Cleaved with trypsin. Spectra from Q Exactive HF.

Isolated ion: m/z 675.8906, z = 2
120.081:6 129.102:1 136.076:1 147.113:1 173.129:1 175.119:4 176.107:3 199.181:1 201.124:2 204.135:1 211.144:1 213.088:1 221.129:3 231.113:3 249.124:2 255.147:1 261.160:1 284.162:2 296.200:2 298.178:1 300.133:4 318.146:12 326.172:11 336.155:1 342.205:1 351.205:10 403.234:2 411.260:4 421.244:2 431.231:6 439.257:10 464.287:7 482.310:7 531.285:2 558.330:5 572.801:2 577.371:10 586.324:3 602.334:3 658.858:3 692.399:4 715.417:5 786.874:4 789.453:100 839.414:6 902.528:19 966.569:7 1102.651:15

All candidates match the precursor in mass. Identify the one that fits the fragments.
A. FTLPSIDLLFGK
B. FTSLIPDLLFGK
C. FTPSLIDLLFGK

B; FTSLIPDLLFGK.

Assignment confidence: near certain
Annotation: 789.453 y7, 902.528 y8, 1102.651 y10, 318.146 b3-18, 326.172 internal-IPD, 351.205 y3, 439.257 internal-LIPD, 577.371 y5, 464.287 y4, 431.231 b4-18, 120.081 imm. F, 411.260 internal-SLIP, 692.399 y6, 586.324 internal-PDLLF, 221.129 a2, 231.113 b2-18, 249.124 b2, 201.124 internal-SL, 213.088 internal-PD, 261.160 internal-LF, 129.102 y1-18, 173.129 internal-SL-28, 204.135 y2, 147.113 y1, 211.144 internal-IP, 342.205 internal-DLL, 336.155 b3